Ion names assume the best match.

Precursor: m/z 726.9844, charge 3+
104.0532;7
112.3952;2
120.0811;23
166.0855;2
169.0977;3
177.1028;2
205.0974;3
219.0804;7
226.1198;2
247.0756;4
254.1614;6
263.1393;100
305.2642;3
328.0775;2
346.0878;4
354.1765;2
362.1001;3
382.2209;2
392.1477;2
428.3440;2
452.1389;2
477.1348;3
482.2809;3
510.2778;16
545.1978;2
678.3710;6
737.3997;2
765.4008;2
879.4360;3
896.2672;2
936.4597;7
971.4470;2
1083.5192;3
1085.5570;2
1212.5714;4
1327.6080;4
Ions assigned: 104.05 [M immonium], 120.08 [F immonium], 166.09 [y1], 169.10 [internal-PA], 177.10 [internal-GF-CO], 205.10 [internal-GF], 219.08 [internal-DM-CO], 226.12 [internal-PQ], 247.08 [internal-DM], 254.16 [b2], 263.14 [y2], 346.09 [internal-DDD], 354.18 [internal-PQQ], 362.10 [internal-DMD], 382.22 [b3], 392.15 [internal-FED], 482.28 [a4], 510.28 [b4], 678.37 [b6], 765.40 [b7], 879.44 [b8], 936.46 [b9], 1083.52 [b10], 1212.57 [b11], 1327.61 [b12]
Peptide: RPQQPASNGFEDMDDDIPF
Confidence: 99%
Mass error: -0.5 ppm; Share of listed intensity explained: 90%; Bonds covered: 12 of 18; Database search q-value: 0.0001; Stretches of unproven order: R1-P2, P5-A6, M13-I17

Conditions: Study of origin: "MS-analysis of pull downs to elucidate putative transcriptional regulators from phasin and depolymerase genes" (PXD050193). The sample originates from Cupriavidus necator H16. Digestion: trypsin. The spectra were recorded on Q Exactive HF. The software merged each recognised isotope cluster into one peak at charge 1.